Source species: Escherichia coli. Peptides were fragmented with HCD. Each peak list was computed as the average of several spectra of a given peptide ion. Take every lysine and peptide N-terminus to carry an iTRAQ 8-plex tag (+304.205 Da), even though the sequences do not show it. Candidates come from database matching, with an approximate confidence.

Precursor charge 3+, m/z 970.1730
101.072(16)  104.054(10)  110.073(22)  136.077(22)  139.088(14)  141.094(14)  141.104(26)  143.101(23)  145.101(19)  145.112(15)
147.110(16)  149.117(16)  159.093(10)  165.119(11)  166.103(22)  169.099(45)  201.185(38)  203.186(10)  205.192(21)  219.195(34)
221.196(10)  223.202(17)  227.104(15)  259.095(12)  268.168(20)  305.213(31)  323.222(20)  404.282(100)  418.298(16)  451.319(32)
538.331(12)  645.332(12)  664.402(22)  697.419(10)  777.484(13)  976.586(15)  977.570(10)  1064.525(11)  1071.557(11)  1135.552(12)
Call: VPYIAQVMNDAPAVASTDYM[+15.9949]K (strong)
Chemical formula: C115[13C]14H206N30[15N]2O39S2
Explained intensity: 39%
Cleavages seen: 6 of 20
From protein: Pyruvate dehydrogenase E1 component (aceE, P0AFG8)
Position in protein: 786-806
Stretches of unproven order: P2-Y3, A5-Q6, V7-A15, S16-M20
Peak identities: 451.319 [y1], 1064.525 [y6], 404.282 [b1], 664.402 [b3], 777.484 [b4], 976.586 [b6], 697.419 [y3-CH4SO], 1071.557 [y7-CH4SO], 268.168 [int(PAV)], 101.072 [Q immonium], 104.054 [M immonium], 136.077 [Y immonium], 305.213 [intact tag]